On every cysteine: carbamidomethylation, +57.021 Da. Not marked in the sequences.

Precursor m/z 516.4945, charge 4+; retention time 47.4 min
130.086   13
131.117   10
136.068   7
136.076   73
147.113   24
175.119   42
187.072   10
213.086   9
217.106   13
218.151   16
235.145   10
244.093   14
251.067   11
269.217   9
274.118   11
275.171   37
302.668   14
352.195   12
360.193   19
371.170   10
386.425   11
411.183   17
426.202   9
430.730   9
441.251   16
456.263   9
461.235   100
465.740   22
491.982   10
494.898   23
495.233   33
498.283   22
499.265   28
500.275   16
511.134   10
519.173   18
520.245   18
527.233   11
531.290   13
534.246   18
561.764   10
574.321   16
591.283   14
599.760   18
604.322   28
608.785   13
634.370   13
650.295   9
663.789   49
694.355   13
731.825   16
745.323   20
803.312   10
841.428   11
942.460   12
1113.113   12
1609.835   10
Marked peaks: y1 at 147.11 | y2 at 218.15 | y3 at 275.17 | y5 at 461.24 | y6 at 574.32 | b3 at 411.18 | b8++ at 534.25 | b9++ at 599.76 | b10++ at 663.79 | b11++ at 745.32 | y1-NH3 at 130.09 | y7-H2O++ at 360.19 | int. GE at 187.07 | int. QD at 244.09 | imm(Y) at 136.08
Proposed peptides:
1) LCHLYQDHMQYIGEGAK | 0.99
Mods: only the fixed ones
Error: +4.3 ppm
Bond coverage: 9 of 16
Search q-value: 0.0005
From protein: Protein Wnt-5a (Wnt5a, P22725)
Neutral mass: 2061.949 Da
Stretches of unproven order: L1-H3, L4-H8, G13-E14

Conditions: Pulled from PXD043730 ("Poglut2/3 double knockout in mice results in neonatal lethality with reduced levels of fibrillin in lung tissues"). Sample from Mus musculus. Protein digestion was performed with trypsin. Which instrument and fragmentation? Q Exactive and HCD.